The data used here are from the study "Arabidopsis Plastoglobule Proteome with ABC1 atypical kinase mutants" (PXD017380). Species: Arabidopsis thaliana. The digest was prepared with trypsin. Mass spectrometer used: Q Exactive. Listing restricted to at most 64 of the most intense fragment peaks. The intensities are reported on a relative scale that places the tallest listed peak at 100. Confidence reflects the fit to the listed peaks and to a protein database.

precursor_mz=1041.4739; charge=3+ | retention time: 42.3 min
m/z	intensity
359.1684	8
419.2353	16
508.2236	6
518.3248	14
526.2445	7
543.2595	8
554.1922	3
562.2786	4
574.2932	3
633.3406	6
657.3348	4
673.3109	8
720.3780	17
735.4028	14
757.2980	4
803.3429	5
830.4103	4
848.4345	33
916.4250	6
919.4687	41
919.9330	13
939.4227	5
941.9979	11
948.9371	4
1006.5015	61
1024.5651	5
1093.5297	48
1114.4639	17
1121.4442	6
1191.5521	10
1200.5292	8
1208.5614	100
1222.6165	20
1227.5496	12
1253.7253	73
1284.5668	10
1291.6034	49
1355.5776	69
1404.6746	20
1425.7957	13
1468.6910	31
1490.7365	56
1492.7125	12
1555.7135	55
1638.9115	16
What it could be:
1) QMVTTFGM[+15.9949]SDIGPWSLM[+15.9949]DSSAQSDVIMR | 95%
Mods: oxidation on M8 and oxidation on M17
Chemical formula: C131H208N34O46S4
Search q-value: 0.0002
Neutral mass: 3121.400 Da
Peak annotations:
359.1684	8	b3
419.2353	16	y3
508.2236	6	none
518.3248	14	none
526.2445	7	none
543.2595	8	b5-H2O
554.1922	3	none
562.2786	4	none
574.2932	3	none
633.3406	6	y5
657.3348	4	none
673.3109	8	none
720.3780	17	y6
735.4028	14	none
757.2980	4	none
803.3429	5	none
830.4103	4	y7-H2O
848.4345	33	y7
916.4250	6	none
919.4687	41	y8
919.9330	13	y16^2
939.4227	5	y17-H2O^2
941.9979	11	none
948.9371	4	none
1006.5015	61	y9
1024.5651	5	none
1093.5297	48	y10
1114.4639	17	b10
1121.4442	6	none
1191.5521	10	y11-NH3
1200.5292	8	none
1208.5614	100	y11
1222.6165	20	none
1227.5496	12	b11
1253.7253	73	none
1284.5668	10	b12
1291.6034	49	y12-CH4SO
1355.5776	69	y12
1404.6746	20	y13-CH4SO
1425.7957	13	none
1468.6910	31	y13
1490.7365	56	none
1492.7125	12	none
1555.7135	55	y14
1638.9115	16	none